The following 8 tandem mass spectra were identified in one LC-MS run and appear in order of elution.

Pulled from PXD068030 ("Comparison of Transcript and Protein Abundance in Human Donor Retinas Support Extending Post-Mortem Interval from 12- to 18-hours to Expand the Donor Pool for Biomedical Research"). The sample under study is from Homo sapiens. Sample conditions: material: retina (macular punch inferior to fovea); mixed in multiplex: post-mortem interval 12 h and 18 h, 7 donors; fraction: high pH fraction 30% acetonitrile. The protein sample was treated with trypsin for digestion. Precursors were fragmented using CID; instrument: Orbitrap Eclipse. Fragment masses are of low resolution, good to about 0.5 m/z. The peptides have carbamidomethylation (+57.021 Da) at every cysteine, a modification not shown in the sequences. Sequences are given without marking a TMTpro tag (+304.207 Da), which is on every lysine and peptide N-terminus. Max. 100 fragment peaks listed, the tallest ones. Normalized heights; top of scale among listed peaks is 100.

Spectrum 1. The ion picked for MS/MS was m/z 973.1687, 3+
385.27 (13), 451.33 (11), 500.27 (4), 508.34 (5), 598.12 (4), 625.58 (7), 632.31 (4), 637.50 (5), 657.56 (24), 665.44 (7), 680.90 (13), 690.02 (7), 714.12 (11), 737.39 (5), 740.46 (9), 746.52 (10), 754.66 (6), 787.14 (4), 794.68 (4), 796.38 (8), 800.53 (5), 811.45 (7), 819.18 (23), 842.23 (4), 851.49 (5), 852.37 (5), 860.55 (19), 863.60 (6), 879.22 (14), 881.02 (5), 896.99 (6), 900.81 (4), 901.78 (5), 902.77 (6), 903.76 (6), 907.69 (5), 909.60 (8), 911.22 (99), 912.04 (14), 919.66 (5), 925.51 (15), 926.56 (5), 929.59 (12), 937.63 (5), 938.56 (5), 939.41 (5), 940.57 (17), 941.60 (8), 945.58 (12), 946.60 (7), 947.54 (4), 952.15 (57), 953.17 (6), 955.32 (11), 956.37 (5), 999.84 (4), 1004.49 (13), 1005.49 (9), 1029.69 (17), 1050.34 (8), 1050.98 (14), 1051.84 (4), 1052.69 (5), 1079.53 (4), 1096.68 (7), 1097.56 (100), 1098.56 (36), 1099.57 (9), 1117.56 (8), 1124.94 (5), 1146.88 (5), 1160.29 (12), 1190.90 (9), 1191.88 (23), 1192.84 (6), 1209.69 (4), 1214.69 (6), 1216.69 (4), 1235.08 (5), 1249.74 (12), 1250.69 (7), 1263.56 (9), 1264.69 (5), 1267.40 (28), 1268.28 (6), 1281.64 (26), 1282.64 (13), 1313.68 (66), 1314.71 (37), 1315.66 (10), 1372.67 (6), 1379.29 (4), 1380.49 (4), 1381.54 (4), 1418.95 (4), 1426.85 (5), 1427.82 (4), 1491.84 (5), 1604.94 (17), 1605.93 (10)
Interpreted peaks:
- 385.27: y3
- 500.27: y4
- 657.56: y11++
- 665.44: b3
- 714.12: y12++
- 746.52: b11++
- 796.38: b4
- 800.53: y6
- 819.18: y14++
- 851.49: b13++
- 911.22: y16++
- 925.51: b5
- 926.56: b5 isotope
- 1004.49: y8
- 1005.49: y8 isotope
- 1079.53: b7-H2O
- 1097.56: b7
- 1098.56: b7 isotope
- 1117.56: y9
- 1209.69: b19++
- 1216.69: y10
- 1263.56: b9-H2O
- 1267.40: b20++
- 1281.64: b9
- 1282.64: b9 isotope
- 1313.68: y11
- 1314.71: y11 isotope
- 1426.85: y12
- 1427.82: y12 isotope
- 1491.84: b11
- 1604.94: b12
- 1605.93: b12 isotope
Match: VNFMEGDPSPLLPVLGM(ox)YHDPLR (99%)
Chemical formula: C126[13C]7H206N30[15N]2O37S2 | Matched intensity: 53% | Species: Homo sapiens | Precursor neutral mass: 2916.484 Da

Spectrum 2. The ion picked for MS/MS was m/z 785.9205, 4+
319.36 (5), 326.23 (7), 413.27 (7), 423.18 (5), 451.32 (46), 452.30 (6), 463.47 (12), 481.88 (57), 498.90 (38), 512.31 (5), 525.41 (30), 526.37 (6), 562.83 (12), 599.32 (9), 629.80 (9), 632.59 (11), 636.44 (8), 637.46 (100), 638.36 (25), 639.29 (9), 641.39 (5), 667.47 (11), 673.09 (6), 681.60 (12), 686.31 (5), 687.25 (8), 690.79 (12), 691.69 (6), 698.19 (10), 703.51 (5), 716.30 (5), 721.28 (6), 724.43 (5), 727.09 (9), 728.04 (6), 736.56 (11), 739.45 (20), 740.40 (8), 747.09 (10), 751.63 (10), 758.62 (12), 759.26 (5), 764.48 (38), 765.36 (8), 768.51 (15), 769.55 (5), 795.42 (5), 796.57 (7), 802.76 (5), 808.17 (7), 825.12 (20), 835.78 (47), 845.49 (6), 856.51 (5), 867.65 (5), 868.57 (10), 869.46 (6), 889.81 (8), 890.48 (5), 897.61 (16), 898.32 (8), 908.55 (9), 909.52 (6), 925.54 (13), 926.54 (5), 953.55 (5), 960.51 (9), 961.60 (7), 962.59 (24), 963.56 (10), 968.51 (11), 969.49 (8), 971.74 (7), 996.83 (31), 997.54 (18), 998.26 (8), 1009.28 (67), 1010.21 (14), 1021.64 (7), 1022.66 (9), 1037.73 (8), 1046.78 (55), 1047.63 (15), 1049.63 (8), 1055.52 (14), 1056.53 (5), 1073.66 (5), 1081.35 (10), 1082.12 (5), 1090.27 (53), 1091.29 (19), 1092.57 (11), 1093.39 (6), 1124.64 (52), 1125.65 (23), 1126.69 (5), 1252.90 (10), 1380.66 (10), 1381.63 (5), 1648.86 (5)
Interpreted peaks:
- 319.36: y2++
- 451.32: y1
- 452.30: y1 isotope
- 463.47: b5++
- 481.88: y5++
- 498.90: b6++
- 525.41: y6++
- 562.83: b7++
- 637.46: y2
- 638.36: y2 isotope
- 703.51: y9++
- 736.56: y3
- 739.45: b4
- 740.40: b4 isotope
- 747.09: y10++
- 768.51: b11++
- 825.12: b12++
- 868.57: b13++
- 925.54: b5
- 926.54: b5 isotope
- 960.51: y14++
- 962.59: y5
- 963.56: y5 isotope
- 996.83: b15++
- 1009.28: y15++
- 1037.73: b16-H2O++
- 1046.78: b16++
- 1049.63: y6
- 1081.35: b17-H2O++
- 1090.27: b17++
- 1124.64: b7
- 1125.65: b7 isotope
- 1252.90: b20++
- 1648.86: b12
Match: LASYWAQPQDALSQEVSPEVWK (99%)
Chemical formula: C132[13C]14H220N30[15N]4O42 | Matched intensity: 58% | Species: Homo sapiens | Precursor neutral mass: 3139.653 Da

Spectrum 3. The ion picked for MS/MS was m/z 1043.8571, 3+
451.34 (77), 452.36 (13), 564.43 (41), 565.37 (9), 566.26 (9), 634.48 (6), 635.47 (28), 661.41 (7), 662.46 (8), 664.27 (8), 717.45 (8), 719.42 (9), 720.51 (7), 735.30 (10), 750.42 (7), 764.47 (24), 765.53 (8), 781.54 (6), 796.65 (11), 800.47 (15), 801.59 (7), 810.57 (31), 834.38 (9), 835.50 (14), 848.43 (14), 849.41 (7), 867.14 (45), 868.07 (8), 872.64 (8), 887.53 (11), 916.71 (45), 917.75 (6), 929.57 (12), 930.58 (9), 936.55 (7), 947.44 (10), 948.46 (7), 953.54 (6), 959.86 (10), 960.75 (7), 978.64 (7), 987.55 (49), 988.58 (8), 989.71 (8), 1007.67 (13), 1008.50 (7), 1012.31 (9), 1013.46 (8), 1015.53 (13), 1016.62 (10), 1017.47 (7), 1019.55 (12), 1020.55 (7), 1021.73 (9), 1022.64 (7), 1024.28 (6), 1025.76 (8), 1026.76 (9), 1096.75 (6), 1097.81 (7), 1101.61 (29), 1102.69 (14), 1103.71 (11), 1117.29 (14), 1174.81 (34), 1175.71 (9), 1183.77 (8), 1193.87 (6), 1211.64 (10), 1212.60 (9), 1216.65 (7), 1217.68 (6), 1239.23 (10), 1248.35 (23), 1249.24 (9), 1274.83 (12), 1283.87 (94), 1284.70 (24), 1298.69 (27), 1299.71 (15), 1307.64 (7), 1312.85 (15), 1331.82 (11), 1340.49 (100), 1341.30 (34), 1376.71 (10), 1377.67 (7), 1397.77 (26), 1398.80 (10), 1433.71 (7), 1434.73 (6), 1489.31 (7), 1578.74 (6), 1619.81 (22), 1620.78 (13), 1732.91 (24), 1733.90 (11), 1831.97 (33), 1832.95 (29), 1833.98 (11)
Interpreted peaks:
- 451.34: y1
- 452.36: y1 isotope
- 564.43: y2
- 565.37: y2 isotope
- 566.26: b3
- 635.47: y3
- 717.45: b11++
- 764.47: y4
- 765.53: y4 isotope
- 800.47: b5
- 810.57: b12++
- 835.50: y5
- 867.14: b13++
- 887.53: b6
- 916.71: b14++
- 936.55: y6
- 959.86: b15++
- 1096.75: y7
- 1097.81: b17++
- 1101.61: b8
- 1102.69: b8 isotope
- 1174.81: b19-H2O++
- 1183.77: b19++
- 1211.64: y8
- 1212.60: y8 isotope
- 1216.65: b9
- 1217.68: b9 isotope
- 1239.23: y19++ or b20-H2O++
- 1248.35: b20++
- 1274.83: b21-H2O++
- 1283.87: b21++
- 1298.69: y9
- 1299.71: y9 isotope
- 1340.49: b22++
- 1376.71: b10
- 1377.67: b10 isotope
- 1397.77: y10
- 1398.80: y10 isotope
- 1433.71: b11
- 1434.73: b11 isotope
- 1619.81: b12
- 1620.78: b12 isotope
- 1732.91: b13
- 1733.90: b13 isotope
- 1831.97: b14
- 1832.95: b14 isotope
Match: GGFSFSTLDCGWIVSDCTAEALK (99%)
Chemical formula: C126[13C]14H215N29[15N]4O43S2 | Matched intensity: 64% | Species: Homo sapiens | Precursor neutral mass: 3128.549 Da

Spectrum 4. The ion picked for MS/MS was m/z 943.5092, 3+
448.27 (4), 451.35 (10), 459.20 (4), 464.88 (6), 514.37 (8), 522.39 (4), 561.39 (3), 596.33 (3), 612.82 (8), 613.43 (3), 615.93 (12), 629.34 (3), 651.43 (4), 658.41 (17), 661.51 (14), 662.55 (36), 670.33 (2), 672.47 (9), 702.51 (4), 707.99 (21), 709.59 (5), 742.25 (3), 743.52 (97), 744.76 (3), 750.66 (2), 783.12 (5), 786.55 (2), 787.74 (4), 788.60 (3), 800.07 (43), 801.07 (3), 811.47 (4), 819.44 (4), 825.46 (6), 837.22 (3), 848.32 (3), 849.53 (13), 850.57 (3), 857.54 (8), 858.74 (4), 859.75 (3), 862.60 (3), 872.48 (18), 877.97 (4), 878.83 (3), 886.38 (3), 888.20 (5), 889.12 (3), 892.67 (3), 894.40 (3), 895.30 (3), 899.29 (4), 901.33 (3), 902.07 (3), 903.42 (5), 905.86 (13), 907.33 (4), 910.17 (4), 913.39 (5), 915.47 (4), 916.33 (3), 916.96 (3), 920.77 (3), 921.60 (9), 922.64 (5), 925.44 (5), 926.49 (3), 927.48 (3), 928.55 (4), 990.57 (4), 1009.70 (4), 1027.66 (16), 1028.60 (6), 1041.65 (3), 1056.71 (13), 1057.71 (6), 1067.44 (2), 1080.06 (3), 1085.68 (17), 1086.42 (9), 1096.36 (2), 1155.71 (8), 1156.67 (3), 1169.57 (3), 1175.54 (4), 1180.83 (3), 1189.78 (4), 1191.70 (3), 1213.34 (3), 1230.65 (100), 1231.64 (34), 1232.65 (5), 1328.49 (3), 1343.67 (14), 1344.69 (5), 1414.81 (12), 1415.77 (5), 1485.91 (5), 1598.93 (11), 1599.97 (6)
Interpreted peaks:
- 448.27: y3
- 561.39: y4
- 615.93: y9++
- 658.41: b10++
- 661.51: b4
- 672.47: y10++
- 707.99: y11++ or b11++
- 743.52: b12++
- 800.07: b13++
- 819.44: y6
- 857.54: b6
- 928.55: b7
- 1009.70: b8-H2O
- 1027.66: b8
- 1028.60: b8 isotope
- 1155.71: b9
- 1156.67: b9 isotope
- 1169.57: y20++
- 1230.65: y9
- 1231.64: y9 isotope
- 1343.67: y10
- 1344.69: y10 isotope
- 1414.81: b11 or y11
- 1485.91: b12
- 1598.93: b13
- 1599.97: b13 isotope
Match: SVGLPVAVQCVALPWQEELCLR (99%)
Chemical formula: C120[13C]7H207N31[15N]2O35S2 | Matched intensity: 55% | Species: Homo sapiens | Precursor neutral mass: 2827.506 Da

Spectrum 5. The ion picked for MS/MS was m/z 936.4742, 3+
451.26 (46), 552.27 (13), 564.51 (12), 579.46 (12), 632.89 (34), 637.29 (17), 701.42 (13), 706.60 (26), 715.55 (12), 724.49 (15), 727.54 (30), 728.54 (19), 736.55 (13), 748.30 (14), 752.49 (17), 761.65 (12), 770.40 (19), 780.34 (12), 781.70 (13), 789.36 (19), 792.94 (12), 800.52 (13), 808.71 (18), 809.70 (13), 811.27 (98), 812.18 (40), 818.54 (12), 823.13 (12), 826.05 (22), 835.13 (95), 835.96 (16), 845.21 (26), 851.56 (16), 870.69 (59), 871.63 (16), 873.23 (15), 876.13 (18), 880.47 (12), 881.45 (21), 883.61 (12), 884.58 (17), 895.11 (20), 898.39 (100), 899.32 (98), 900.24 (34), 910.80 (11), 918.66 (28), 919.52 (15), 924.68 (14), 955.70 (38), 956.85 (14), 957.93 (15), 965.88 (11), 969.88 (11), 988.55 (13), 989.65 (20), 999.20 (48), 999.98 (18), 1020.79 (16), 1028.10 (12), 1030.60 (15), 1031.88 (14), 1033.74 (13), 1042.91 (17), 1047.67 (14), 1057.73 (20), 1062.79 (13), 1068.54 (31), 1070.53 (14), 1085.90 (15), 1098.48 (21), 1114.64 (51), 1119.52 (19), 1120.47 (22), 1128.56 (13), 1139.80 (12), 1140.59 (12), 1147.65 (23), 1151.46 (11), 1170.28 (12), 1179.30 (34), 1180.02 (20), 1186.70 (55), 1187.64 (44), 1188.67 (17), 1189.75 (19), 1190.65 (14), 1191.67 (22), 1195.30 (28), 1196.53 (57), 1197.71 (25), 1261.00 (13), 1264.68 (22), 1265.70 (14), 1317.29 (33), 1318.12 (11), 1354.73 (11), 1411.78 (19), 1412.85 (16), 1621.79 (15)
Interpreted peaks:
- 748.30: b4
- 770.40: b10++
- 811.27: y6
- 812.18: y6 isotope
- 835.13: b11++
- 870.69: b12++
- 898.39: y7
- 955.70: b14++
- 999.20: b15++
- 1030.60: y17++
- 1068.54: y9
- 1151.46: b7
- 1264.68: b8
- 1265.70: b8 isotope
- 1317.29: b20++
- 1411.78: b9
- 1412.85: b9 isotope
Match: VSEQFQQLFQEAGISCTDFIR (90%)
Chemical formula: C118[13C]7H192N30[15N]2O39S | Matched intensity: 29% | Species: Homo sapiens | Precursor neutral mass: 2806.401 Da

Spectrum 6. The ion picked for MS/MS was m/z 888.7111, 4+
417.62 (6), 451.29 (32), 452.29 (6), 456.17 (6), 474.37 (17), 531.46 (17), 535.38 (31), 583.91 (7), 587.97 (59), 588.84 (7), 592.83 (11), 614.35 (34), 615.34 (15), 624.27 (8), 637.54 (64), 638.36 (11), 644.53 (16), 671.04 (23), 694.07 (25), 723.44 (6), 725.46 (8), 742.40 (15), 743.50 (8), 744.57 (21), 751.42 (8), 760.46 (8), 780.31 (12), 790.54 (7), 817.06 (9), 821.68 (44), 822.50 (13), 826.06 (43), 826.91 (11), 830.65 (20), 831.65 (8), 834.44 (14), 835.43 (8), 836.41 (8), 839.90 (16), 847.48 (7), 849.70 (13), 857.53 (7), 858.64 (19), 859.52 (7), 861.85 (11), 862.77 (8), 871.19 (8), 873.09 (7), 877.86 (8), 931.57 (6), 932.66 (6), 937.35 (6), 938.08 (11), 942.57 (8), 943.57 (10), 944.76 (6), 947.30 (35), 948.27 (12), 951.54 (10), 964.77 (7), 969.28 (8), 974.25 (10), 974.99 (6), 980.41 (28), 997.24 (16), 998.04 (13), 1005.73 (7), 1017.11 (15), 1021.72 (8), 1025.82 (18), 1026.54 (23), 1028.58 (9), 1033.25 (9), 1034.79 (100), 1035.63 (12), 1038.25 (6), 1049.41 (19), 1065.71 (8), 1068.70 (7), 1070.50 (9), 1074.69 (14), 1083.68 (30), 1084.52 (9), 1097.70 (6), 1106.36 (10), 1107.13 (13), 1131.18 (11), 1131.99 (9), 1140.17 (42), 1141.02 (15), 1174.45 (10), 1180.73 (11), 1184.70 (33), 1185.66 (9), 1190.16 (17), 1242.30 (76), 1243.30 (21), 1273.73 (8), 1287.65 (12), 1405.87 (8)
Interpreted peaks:
- 451.29: y1
- 452.29: y1 isotope
- 535.38: y6++
- 587.97: b8++
- 592.83: y7++
- 614.35: y2
- 615.34: y2 isotope
- 624.27: b3
- 637.54: b9++
- 671.04: y8++
- 725.46: y3-NH3
- 742.40: y3
- 743.50: y3 isotope
- 744.57: y9++
- 780.31: b12++
- 821.68: b13-H2O++
- 826.06: y10++
- 830.65: b13++
- 834.44: b5
- 835.43: b5 isotope
- 857.53: y4
- 947.30: y12++ or b6
- 951.54: b15++
- 1025.82: y14++
- 1033.25: b16++
- 1083.68: y15++
- 1097.70: b17-H2O++
- 1140.17: y16++
- 1184.70: b18++ or y7
- 1242.30: b19++
- 1273.73: b9
- 1405.87: b22++
Match: GFDPLLNLVLDGTIEYM(ox)RDPDDQYK (99%)
Chemical formula: C147[13C]14H249N33[15N]4O50S | Matched intensity: 48% | Species: Homo sapiens | Precursor neutral mass: 3550.815 Da

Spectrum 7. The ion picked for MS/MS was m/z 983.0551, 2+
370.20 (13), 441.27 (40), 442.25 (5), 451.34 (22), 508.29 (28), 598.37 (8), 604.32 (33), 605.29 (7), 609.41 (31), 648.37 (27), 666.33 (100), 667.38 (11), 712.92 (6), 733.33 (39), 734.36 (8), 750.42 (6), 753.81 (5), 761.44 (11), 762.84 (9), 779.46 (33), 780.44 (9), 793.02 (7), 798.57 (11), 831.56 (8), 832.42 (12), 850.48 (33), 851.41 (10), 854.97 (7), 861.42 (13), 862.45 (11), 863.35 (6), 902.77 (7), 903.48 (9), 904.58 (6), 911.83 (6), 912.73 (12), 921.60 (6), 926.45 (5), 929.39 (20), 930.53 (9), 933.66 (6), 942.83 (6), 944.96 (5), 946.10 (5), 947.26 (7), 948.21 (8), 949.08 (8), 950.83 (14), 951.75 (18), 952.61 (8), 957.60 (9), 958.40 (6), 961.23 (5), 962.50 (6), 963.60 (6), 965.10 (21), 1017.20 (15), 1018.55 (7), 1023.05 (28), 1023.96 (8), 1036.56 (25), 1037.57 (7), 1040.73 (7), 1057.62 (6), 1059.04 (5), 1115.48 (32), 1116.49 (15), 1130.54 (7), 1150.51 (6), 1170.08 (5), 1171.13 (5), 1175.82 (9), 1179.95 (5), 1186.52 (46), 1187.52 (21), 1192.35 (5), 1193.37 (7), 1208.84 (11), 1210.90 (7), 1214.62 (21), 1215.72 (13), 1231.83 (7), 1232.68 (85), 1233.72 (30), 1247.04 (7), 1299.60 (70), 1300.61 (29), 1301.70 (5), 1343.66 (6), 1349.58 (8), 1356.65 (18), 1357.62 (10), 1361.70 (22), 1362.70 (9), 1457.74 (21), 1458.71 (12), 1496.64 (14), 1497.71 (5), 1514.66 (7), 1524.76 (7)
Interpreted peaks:
- 451.34: y1
- 609.41: y3
- 648.37: b3-H2O
- 666.33: b3
- 667.38: b3 isotope
- 761.44: b4-H2O
- 779.46: b4
- 780.44: b4 isotope
- 1186.52: y7
- 1187.52: y7 isotope
- 1299.60: y8
- 1300.61: y8 isotope
- 1356.65: b8
- 1357.62: b8 isotope
- 1496.64: b10-H2O or y10-NH3
- 1514.66: b10
Match: M(ox)LTLWLDYGTK (95%)
Chemical formula: C79[13C]14H147N15[15N]4O24S | Matched intensity: 31% | Species: Homo sapiens | Precursor neutral mass: 1964.096 Da

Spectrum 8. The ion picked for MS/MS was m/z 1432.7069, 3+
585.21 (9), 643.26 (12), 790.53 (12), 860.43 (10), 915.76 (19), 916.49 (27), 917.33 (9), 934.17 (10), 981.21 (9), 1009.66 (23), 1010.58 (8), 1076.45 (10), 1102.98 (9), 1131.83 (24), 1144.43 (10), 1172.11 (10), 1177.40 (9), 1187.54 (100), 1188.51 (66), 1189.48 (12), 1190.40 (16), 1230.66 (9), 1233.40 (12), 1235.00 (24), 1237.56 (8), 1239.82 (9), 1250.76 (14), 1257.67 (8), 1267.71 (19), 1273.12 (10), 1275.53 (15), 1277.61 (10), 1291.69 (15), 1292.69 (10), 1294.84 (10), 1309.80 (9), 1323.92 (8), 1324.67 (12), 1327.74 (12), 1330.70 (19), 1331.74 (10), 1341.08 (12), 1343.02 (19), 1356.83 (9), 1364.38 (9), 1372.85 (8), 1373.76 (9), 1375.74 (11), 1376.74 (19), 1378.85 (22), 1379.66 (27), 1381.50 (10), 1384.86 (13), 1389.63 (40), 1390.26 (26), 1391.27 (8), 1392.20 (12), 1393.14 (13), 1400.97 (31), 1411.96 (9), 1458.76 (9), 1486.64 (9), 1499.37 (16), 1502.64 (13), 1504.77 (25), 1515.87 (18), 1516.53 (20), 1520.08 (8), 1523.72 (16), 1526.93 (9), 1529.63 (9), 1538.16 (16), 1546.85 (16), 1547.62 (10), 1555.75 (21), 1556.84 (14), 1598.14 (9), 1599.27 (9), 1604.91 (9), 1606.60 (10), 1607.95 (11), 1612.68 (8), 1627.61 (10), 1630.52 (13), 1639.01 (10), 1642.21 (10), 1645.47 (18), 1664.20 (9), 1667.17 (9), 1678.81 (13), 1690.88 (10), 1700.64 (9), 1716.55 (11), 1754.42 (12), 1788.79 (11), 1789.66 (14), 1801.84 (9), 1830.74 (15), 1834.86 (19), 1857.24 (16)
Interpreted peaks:
- 585.21: y5
- 790.53: b5
- 1102.98: y19++
- 1131.83: y20++
- 1187.54: y10
- 1188.51: y10 isotope
- 1267.71: b10
- 1372.85: y24++
- 1384.86: b24++
Match: TLSAISSSTDPTSYDGFGPFMPGFDIIPYNDLPALER (90%)
Chemical formula: C189[13C]7H292N42[15N]2O62S | Matched intensity: 18% | Species: Homo sapiens | Precursor neutral mass: 4295.099 Da